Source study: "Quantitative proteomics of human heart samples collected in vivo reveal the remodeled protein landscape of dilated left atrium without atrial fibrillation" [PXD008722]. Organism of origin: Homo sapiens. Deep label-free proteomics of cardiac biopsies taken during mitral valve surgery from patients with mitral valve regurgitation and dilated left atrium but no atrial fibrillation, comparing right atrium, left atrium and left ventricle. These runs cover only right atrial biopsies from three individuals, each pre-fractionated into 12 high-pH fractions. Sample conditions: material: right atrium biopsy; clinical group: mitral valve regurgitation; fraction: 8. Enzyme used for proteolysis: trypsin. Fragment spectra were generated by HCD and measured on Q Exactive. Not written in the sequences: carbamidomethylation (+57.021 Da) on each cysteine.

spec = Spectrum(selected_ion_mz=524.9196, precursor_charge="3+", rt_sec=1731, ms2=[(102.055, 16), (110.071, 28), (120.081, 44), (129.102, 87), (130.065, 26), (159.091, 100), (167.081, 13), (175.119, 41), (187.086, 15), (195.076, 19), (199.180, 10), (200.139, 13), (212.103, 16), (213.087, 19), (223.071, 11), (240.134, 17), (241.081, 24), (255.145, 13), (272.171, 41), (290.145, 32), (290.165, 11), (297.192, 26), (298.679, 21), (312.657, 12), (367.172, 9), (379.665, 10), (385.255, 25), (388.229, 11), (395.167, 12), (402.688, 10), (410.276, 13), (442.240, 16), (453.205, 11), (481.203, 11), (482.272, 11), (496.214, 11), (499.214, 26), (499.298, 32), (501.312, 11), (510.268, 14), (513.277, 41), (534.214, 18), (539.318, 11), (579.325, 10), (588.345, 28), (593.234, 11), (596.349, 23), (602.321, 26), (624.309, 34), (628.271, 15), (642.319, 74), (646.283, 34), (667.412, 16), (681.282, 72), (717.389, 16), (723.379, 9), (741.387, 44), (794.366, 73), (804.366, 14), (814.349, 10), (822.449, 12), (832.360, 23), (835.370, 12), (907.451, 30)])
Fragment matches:
y4: 442.240
y5: 513.277
y6: 642.319
y7: 741.387
b2: 240.134
b5: 499.214
b6: 646.283
b7: 832.360
y1-H2O: 129.102
y6-H2O: 624.309
y6-H2O^2: 312.657
y7-H2O: 723.379
b5-H2O: 481.203
b6-H2O: 628.271
b7-H2O: 814.349
a7: 804.366
internal AGHT: 367.172
internal EAGH: 395.167
imm. E: 102.055
imm. H: 110.071
imm. F: 120.081
imm. W: 159.091
Candidates, best first:
1. [Gln->pyro-Glu]-QKGSDFWVEAGHTK | very high
Mods: cyclisation to pyroglutamate on the N-terminus
Elemental formula: C71H101N19O22
Calculated mass: 1571.7369 Da
Error: +0.1 ppm
Intensity explained: 44%
Bonds covered: 7 of 13
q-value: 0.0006
Neutral mass: 1571.737 Da